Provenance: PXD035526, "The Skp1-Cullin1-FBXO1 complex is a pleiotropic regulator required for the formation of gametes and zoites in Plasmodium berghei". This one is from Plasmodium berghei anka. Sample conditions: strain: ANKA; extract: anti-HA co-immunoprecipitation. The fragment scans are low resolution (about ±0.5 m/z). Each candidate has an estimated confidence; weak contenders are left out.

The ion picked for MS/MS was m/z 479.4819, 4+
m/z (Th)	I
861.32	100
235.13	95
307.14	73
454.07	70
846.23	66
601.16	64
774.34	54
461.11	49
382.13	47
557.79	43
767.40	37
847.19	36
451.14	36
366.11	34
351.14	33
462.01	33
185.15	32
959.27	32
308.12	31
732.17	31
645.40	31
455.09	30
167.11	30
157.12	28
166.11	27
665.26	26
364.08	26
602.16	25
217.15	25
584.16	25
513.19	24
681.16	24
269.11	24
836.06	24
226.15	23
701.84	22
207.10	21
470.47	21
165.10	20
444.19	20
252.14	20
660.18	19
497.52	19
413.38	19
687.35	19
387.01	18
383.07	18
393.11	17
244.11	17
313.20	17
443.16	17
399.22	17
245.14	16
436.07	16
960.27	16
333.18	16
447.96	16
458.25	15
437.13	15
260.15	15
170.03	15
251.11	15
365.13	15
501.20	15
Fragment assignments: y2 +C(+57.02)K 307.14, y3 +F 454.07, y4 +F 601.16, y5 +M 732.17, y6 +N 846.23, y7 +I 959.27, y10++ +SDK 645.40, y11++ +L 701.84, y12++ +M 767.40, y13++ +H 836.06, y13+++ 557.79, b3 +FPH 382.13, b4 +M 513.19, y3-H2O 436.07, b3-H2O 364.08, y4 isotope 602.16, y6 isotope 847.19, y7 isotope 960.27
What it could be:
1. FPHMLSDKINMFFC(+57.02)K | high
Formula: C88H131N21O21S3
Mass error: -0.3 ppm
Order taken from the database: F1-P2, S6-K8, C14-K15